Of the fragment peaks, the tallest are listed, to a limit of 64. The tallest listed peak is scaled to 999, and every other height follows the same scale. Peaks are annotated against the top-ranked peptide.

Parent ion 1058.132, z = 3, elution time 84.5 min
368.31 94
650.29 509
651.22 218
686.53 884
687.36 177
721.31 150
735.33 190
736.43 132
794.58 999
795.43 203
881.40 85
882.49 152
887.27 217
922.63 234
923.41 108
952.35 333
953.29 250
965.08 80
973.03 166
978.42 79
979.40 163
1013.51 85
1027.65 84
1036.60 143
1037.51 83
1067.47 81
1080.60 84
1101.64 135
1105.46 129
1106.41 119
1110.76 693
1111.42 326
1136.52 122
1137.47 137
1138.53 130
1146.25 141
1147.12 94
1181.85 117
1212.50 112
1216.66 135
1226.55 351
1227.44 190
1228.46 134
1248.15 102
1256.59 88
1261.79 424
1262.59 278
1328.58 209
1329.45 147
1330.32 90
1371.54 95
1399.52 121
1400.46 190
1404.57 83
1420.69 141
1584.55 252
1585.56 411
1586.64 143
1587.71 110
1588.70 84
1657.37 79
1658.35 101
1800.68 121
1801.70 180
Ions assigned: 650.29: y6 | 721.31: y7 +A | 881.40: y8 +C(cam) | 952.35: y9 +A | 1067.47: y10 +D | 1227.44: y11 +C(cam) | 1328.58: y12 +T | 1399.52: y13 +A | 1584.55: y15 +GQ | 1800.68: y17 +TD | 735.33: b4 | 368.31: b4^2 | 1256.59: b8 | 1371.54: b9 +D | 686.53: b9^2 | 794.58: b11^2 +TD | 887.27: b13^2 +GQ | 922.63: b14^2 +A | 973.03: b15^2 +T | 1110.76: b17^2 +C(cam)D | 1146.25: b18^2 +A | 1261.79: b20^2 +C(cam)A | 978.42: b6-18 | 979.40: b6-17 | 1101.64: b17-18^2 | 1137.47: b18-17^2 or b18-18^2 | 651.22: y6+i | 953.29: y9+i | 1228.46: y11+i | 1329.45: y12+i
Match: (tmt)-RFSDTC(cam)FLDTDGQATC(cam)DAC(cam)APGYTGR isolated at M+1 [75%] / (tmt)-RFSDTC(cam)FLDTDGQ(deam)ATC(cam)DAC(cam)APGYTGR [15%]
A deamidated peptide is hard to tell from a heavier isotope of the unmodified one.
Taxon: Homo sapiens
Neutral mass: 3171.374 Da (M+1 peak)

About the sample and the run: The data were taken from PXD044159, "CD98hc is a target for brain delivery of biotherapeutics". Sample from Homo sapiens. The proteins were cleaved with trypsin. Note that the data were acquired on Orbitrap Fusion with CID fragmentation. Fragments were measured at unit resolution, so match them within 0.5 m/z.